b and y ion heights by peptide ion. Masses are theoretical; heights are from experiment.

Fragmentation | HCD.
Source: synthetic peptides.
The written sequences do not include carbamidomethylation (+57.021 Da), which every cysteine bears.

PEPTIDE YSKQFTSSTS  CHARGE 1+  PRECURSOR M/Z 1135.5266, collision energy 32
379.198	0.285 (b(3))
507.256	1.000 (b(4))
654.325	0.519 (b(5))
755.372	0.344 (b(6))
842.404	0.294 (b(7))
885.431	0.327 (y(8))
929.436	0.202 (b(8))
1030.484	0.120 (b(9))

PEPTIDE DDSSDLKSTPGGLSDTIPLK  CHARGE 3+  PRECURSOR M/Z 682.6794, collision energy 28
147.113	0.248 (y(1))
231.061	0.548 (b(2))
260.197	0.065 (y(2))
318.093	0.114 (b(3))
357.250	0.999 (y(3))
470.334	0.073 (y(4))
520.152	0.072 (b(5))
549.314	1.000 (y(11)(2+))
571.381	0.166 (y(5))
633.236	0.083 (b(6))
680.815	0.068 (b(14)(2+))
686.408	0.311 (y(6))
773.440	0.915 (y(7))
864.973	0.167 (y(17)(2+))
908.489	0.231 (y(18)(2+))
943.546	0.136 (y(9))
949.411	0.315 (b(9))
1000.567	0.219 (y(10))
1097.620	0.229 (y(11))
1160.507	0.148 (b(12))

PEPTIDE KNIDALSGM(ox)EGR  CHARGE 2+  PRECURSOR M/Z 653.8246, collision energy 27
175.119	0.034 (y(1))
232.140	0.254 (y(2))
243.145	0.235 (b(2))
356.229	0.404 (b(3))
361.183	0.063 (y(3))
471.256	0.571 (b(4))
508.218	0.033 (y(4))
542.293	0.265 (b(5))
565.240	0.308 (y(5))
589.777	0.049 (y(11)(2+))
652.272	1.000 (y(6))
655.377	0.362 (b(6))
742.409	0.126 (b(7))
765.356	0.520 (y(7))
799.431	0.032 (b(8))
836.393	0.779 (y(8))
946.466	0.017 (b(9))
951.420	0.855 (y(9))
1064.504	0.664 (y(10))
1075.509	0.090 (b(10))
1132.530	0.028 (b(11))
1178.547	0.795 (y(11))

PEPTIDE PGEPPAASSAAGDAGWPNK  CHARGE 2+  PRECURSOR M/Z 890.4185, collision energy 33
147.113	0.025 (y(1))
155.081	0.074 (b(2))
261.156	0.051 (y(2))
284.124	0.181 (b(3))
358.208	0.611 (y(3))
381.177	0.119 (b(4))
478.230	0.011 (b(5))
544.288	0.039 (y(4))
549.267	0.073 (b(6))
601.309	0.040 (y(5))
616.289	0.003 (y(13)(2+))
620.304	0.086 (b(7))
672.346	0.143 (y(6))
700.334	0.064 (y(15)(2+))
707.336	0.023 (b(8))
748.860	1.000 (y(16)(2+))
787.373	0.013 (y(7))
794.368	0.017 (b(9))
844.395	0.055 (y(8))
865.405	0.017 (b(10))
915.432	0.053 (y(9))
936.442	0.024 (b(11))
986.469	0.037 (y(10))
1073.501	0.046 (y(11))
1108.491	0.033 (b(13))
1160.533	0.104 (y(12))
1231.570	0.071 (y(13))
1236.549	0.040 (b(15))
1302.607	0.030 (y(14))
1399.660	0.107 (y(15))
1422.628	0.035 (b(16))
1496.713	0.045 (y(16))

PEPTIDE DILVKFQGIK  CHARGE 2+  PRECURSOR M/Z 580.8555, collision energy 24
147.113	0.543 (y(1))
229.118	0.820 (b(2))
260.197	0.133 (y(2))
317.218	0.103 (y(3))
342.202	0.913 (b(3))
410.258	0.120 (y(7)(2+))
441.271	0.281 (b(4))
445.277	0.111 (y(4))
466.800	1.000 (y(8)(2+))
523.342	0.549 (y(9)(2+))
592.345	0.517 (y(5))
720.440	0.932 (y(6))
819.509	0.876 (y(7))
901.514	0.089 (b(8))
932.593	0.374 (y(8))
1014.598	0.148 (b(9))